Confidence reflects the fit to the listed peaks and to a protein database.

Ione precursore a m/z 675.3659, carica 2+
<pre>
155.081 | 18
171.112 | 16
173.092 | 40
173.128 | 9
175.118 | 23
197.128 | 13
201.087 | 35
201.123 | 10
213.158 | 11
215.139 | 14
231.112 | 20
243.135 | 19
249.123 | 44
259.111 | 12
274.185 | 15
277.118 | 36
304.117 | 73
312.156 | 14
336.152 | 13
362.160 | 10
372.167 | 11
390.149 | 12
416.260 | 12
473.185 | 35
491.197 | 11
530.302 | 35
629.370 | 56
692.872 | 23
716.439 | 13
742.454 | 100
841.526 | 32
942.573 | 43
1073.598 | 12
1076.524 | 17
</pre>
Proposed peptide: EFMTVLVNLQR
How sure: 0.99
Elemental formula: C60H100N16O17S; Mass error: -0.0 ppm; Intensity explained: 52%; Cleavages seen: 8 of 10; From protein: Laminin subunit alpha-2 (LAMA2, F1MMT2); Organism: Bos taurus; Stretches of unproven order: E1-F2, L9-Q10
Fragment ions:
173.13,TV-CO internal
175.12,y1
201.12,TV internal
213.16,VL internal
249.12,a2
277.12,b2
390.15,b3-H2O
416.26,y3
491.20,b4-H2O
530.30,y4
629.37,y5
742.45,y6
841.53,y7
942.57,y8
1073.60,y9

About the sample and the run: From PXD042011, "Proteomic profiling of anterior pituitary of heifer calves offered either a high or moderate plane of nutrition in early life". The material is from Bos taurus. Digestion was done with trypsin. These are HCD spectra acquired on Q Exactive HF.